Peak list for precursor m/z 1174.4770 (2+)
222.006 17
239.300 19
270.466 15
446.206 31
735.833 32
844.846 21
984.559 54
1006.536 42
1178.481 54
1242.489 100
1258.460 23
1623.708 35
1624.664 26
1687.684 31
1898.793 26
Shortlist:
- NSM[+15.9949]TPNPGYQPSMNTSDM[+15.9949]MGR | very low
- NSM[+15.9949]TPNPGYQPSM[+15.9949]NTSDMMGR | very low
- NSM[+15.9949]TPNPGYQPSMNTSDMM[+15.9949]GR | very low
The peaks do not settle the modification site.
Interpreted peaks under the best match:
internal PGYQ 446.21
y11+ 1242.49
y15+ 1687.68
y17+ 1898.79

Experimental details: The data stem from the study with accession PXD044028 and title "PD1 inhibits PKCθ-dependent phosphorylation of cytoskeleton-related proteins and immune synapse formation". The biological material was derived from Homo sapiens. Experimental condition: material: primary CD4 T cells; extract: anti-PKCθ immunoprecipitation. The digesting enzyme was trypsin.